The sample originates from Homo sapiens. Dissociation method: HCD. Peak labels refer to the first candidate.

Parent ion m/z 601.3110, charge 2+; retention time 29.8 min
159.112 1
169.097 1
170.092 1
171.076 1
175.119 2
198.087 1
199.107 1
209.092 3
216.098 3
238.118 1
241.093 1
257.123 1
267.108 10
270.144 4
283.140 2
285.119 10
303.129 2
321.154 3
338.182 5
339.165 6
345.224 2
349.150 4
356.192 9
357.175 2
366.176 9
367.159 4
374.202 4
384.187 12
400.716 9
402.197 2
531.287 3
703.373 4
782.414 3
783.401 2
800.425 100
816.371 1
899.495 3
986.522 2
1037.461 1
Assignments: 175.119 is y(1) | 198.087 is b(3)-H2O | 199.107 is int(PT) | 216.098 is b(3) | 270.144 is int(PTA) | 285.119 is b(4)-H2O | 303.129 is b(4) | 345.224 is y(3) | 357.175 is int(GEAV) | 374.202 is a(5) | 384.187 is b(5)-H2O | 400.716 is y(8)++ | 402.197 is b(5) | 531.287 is y(5) | 703.373 is y(7) | 782.414 is y(8)-H2O | 783.401 is y(8)-NH3 | 800.425 is y(8) | 899.495 is y(9) | 986.522 is y(10)
Call: GGTSVPTAGEAVR (confident, 99%)
Elemental formula: C49H84N16O19 | Observed mass: 1200.607 Da